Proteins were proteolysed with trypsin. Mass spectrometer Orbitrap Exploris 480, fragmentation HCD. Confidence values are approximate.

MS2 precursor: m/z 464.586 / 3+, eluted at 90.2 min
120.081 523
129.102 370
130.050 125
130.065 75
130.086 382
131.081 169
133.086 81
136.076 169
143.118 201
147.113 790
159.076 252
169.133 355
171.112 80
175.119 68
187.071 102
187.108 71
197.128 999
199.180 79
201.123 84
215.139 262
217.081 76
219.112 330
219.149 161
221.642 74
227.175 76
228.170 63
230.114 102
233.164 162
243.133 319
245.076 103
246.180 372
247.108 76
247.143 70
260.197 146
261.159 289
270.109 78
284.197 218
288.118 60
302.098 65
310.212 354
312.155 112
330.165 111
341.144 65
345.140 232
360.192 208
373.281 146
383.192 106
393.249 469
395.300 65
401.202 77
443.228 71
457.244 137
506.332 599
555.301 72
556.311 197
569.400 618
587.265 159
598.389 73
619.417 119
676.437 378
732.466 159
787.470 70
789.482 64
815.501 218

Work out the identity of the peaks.
imm F at 120.081 | y1-H2O at 129.102 | y1-NH3 at 130.086 | internal SA-CO at 131.081 | internal GL-CO at 143.118 | y1 at 147.113 | internal SA at 159.076 | internal GL at 171.112 | internal AD at 187.071 | y3²⁺ at 197.128 | internal LL-CO at 199.180 | a2 at 215.139 | internal ES at 217.081 | internal FV-CO at 219.149 | internal LL at 227.175 | y2-H2O at 228.170 | internal SAA at 230.114 | internal LF-CO at 233.164 | b2 at 243.133 | internal DE at 245.076 | y2 at 246.180 | internal FV at 247.143 | internal LF at 261.159 | internal ESA-H2O at 270.109 | internal GLL at 284.197 | internal ESA at 288.118 | internal DEG at 302.098 | y5²⁺ at 310.212 | b3-H2O at 312.155 | b3 at 330.165 | internal SAAD at 345.140 | b4-H2O at 383.192 | y3 at 393.249 | b4 at 401.202 | y4 at 506.332 | b6 at 587.265 | y5 at 619.417 | y6 at 676.437 | y7-H2O at 787.470

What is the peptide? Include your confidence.
1) LESAADEGLLFVK (firm, 99%)